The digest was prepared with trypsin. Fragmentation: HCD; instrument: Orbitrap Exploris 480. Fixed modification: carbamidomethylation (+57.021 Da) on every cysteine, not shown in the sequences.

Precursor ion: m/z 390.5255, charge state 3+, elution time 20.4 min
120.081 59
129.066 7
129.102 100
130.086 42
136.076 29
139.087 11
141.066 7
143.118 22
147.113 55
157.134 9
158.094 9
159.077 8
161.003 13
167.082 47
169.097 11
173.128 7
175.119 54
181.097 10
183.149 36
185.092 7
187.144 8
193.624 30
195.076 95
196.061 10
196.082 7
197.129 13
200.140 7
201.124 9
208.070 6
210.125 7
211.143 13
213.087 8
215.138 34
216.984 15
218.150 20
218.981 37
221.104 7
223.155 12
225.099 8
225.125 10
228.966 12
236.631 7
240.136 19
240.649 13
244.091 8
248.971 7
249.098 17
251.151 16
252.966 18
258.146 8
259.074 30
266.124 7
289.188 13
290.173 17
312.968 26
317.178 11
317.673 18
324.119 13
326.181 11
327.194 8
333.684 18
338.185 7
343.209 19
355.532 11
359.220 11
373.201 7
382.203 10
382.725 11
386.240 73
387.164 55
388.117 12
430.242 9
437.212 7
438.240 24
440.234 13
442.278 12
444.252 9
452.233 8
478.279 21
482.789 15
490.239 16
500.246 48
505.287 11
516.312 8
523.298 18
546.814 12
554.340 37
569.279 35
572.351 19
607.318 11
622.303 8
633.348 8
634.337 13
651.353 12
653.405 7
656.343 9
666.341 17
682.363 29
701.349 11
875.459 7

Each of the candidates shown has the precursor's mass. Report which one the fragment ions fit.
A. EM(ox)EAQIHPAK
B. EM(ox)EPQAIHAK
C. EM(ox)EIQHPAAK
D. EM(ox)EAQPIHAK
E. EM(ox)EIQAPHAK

C fits best. Ion types: b and y; matched: 3 for A, 3 for B, 9 for C, 3 for D and 6 for E.

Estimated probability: 0.99
Identified fragments: {"y1-H2O": 129.10, "y4": 386.24, "y1": 147.11, "y1-NH3": 130.09, "b2-H2O": 259.07, "y4(2+)": 193.62, "y8-H2O(2+)": 438.24, "y2": 218.15, "internal PAA": 240.14, "y5": 523.30, "y6-NH3(2+)": 317.67, "y3": 289.19, "y6-NH3": 634.34, "y6": 651.35, "b3-H2O": 388.12, "y7(2+)": 382.73, "y6(2+)": 326.18, "y2-NH3": 201.12, "b2-CH4SO": 213.09, "y2-H2O": 200.14}